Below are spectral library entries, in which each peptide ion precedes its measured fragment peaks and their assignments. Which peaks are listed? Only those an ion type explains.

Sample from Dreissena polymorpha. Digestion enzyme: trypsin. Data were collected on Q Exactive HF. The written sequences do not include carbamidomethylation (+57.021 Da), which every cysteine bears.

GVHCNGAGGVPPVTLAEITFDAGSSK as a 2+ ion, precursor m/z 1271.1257
1632.848(100.0)(y16) 909.399(95.3)(b10) 881.405(31.4)(a10) 810.329(23.9)(b9) 812.380(19.3)(y8)
449.236(18.7)(y5) 753.311(15.5)(b8) 696.288(14.7)(b7) 294.153(13.5)(b3) 892.372(12.9)(b10-NH3)
1339.672(11.5)(y13) 276.146(10.9)(b3-H2O) 925.456(10.4)(y9) 564.260(10.0)(y6) 1125.543(9.3)(y11)
1614.833(9.0)(y16-H2O) 378.198(8.7)(y4) 454.186(8.6)(b4) 1845.953(8.6)(y19) 1054.504(8.6)(y10)
711.329(7.7)(y7) 891.382(7.1)(b10-H2O) 1238.631(6.9)(y12) 1535.791(6.8)(y15) 568.233(6.7)(b5)
793.314(5.7)(b9-NH3) 668.292(5.5)(a7) 625.250(5.2)(b6) 298.096(4.4)(int HC) 579.346(4.3)(int PPVTLA)
1731.920(4.0)(y17) 1006.456(4.0)(b11) 679.263(4.0)(b7-NH3) 1202.578(4.0)(b13) 736.292(3.8)(b8-NH3)
1729.851(3.8)(b18) 1193.582(3.6)(y24++ isotope) 1788.926(3.2)(y18) 321.176(2.4)(y3) 1487.730(2.3)(b16)
395.227(2.3)(int PPVT) 782.336(2.2)(a9) 426.189(2.2)(a4) 508.316(2.2)(int PPVTL) 1193.073(2.0)(y24++)
1416.694(2.0)(b15) 1973.993(2.0)(y21) 2088.067(1.9)(y22) 234.145(1.8)(y2)
Est. probability: 99%